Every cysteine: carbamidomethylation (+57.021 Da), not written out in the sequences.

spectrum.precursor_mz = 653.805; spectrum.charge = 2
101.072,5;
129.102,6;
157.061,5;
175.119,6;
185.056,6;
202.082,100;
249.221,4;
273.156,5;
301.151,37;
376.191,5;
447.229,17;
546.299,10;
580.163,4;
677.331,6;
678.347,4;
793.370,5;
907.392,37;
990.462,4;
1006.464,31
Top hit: SNVVDDMVASNR
Conf.: 0.99
Other candidates: -
Elemental formula: C51H87N17O21S; Bonds covered: 8 of 11; Observed mass: 1305.595 Da; Residues whose order the peaks leave open: S1-N2, S10-N11
Annotated peaks:
- y1, 175.119
- y3, 376.191
- y4, 447.229
- y5, 546.299
- y6, 677.331
- y8, 907.392
- y9, 1006.464
- b2, 202.082
- b3, 301.151
- b2-17, 185.056
- a3, 273.156

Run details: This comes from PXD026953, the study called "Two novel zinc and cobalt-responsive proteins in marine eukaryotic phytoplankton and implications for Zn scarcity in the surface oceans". The study asks how marine diatoms respond at the proteome level to scarce zinc and cobalt, and identifies two Zn/Co responsive proteins (ZCRP-A and ZCRP-B). In this dataset, Thalassiosira pseudonana cultures grown with added zinc (no cobalt) or with a range of added cobalt (no zinc) were analysed by label-free global proteomics. Conditions of this sample: organism: Thalassiosira pseudonana; strain: CCMP1335; material: whole cells; treatment: zinc added (no cobalt); time: log phase; medium: EDTA-buffered trace metal seawater medium. Protein cleavage by trypsin. Instrument for these spectra: Q Exactive.